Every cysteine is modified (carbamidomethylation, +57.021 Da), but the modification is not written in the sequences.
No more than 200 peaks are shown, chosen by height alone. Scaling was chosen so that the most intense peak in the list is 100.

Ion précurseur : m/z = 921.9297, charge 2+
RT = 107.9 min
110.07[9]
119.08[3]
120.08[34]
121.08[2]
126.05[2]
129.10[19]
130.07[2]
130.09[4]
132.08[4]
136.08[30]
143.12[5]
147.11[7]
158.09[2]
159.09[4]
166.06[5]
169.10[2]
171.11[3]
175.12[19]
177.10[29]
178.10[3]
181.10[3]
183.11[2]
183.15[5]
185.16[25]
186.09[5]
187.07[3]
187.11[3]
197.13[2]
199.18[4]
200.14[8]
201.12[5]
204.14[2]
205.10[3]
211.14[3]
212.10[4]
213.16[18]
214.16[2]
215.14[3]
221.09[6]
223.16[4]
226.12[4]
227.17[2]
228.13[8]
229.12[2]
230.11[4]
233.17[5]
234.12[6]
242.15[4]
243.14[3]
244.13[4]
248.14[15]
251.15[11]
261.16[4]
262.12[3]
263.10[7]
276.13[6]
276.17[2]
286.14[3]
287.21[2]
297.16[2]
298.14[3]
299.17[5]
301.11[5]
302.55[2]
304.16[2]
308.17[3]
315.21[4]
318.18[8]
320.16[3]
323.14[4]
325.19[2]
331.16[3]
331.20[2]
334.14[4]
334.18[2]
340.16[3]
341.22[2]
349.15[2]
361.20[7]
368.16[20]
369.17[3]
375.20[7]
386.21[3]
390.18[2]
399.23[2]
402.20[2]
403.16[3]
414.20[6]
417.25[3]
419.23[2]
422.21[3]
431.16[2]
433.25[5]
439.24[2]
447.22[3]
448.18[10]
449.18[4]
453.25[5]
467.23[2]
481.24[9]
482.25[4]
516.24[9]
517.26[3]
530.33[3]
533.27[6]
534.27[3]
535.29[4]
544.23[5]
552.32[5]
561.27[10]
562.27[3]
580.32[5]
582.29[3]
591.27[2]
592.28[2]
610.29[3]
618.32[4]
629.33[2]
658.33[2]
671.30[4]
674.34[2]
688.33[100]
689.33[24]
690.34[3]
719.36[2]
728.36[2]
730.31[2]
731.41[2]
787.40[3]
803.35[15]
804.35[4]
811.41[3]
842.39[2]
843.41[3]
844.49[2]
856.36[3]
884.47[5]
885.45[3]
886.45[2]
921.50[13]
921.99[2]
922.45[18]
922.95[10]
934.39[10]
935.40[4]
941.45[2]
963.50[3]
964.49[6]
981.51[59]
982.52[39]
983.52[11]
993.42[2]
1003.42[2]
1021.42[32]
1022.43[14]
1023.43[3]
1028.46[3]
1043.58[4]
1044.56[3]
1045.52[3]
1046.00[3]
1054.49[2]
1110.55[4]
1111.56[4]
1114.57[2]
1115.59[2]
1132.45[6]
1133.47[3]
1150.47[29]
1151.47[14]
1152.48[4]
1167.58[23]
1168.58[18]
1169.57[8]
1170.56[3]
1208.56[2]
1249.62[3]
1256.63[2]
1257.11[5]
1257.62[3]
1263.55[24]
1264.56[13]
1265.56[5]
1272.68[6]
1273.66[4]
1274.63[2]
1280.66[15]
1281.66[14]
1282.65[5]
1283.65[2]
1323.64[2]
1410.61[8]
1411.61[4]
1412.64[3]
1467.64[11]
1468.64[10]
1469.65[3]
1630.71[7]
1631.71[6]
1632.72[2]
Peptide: LVYGFLESMDPSEAER
Assignment confidence: secure, 99%
PTMs: none
Formula: C81H123N19O28S
Intensity explained: 46%
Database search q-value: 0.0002
Order taken from the database: L1-V2, S12-E13
Peak identities: 688.33 is y6, 120.08 is imm. F, 1021.42 is y9, 136.08 is imm. Y, 1150.47 is y10, 177.10 is internal GF-28, 185.16 is a2, 689.33 is y6 iso1, 1263.55 is y11, 368.16 is internal YGF, 175.12 is y1, 213.16 is b2, 803.35 is y7, 1151.47 is y10 iso1, 1022.43 is y9 iso1, 1264.56 is y11 iso1, 1467.64 is y13, 1468.64 is y13 iso1, 934.39 is y8, 481.24 is internal YGFL, 318.18 is internal GFL, 1410.61 is y12, 375.20 is y3, 1630.71 is y14, 1132.45 is y10-18, 1631.71 is y14 iso1, 221.09 is internal YG, 433.25 is b4, 552.32 is a5, 233.17 is internal FL-28, 1265.56 is y11 iso2, 580.32 is b5, 1411.61 is y12 iso1, 804.35 is y7 iso1, 1152.48 is y10 iso2, 935.40 is y8 iso1, 261.16 is internal FL, 671.30 is y6-17, 690.34 is y6 iso2, 369.17 is internal YGF iso1, 243.14 is internal LE, 1469.65 is y13 iso2, 447.22 is internal GFLE, 320.16 is internal VYG, 1023.43 is y9 iso2, 205.10 is internal GF, 215.14 is internal LE-28, 178.10 is internal GF-28 iso1, 591.27 is y5, 304.16 is y2, 121.08 is imm. F iso1, 158.09 is y1-17, 1632.72 is y14 iso2, 431.16 is internal SMDP, 467.23 is internal VYGF, 1003.42 is y9-18

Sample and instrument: Origin (species): Tenebrio molitor. Sample conditions: material: ovary; time: 1 days post-eclosion. Digestion enzyme: trypsin. Acquired on Q Exactive HF with HCD.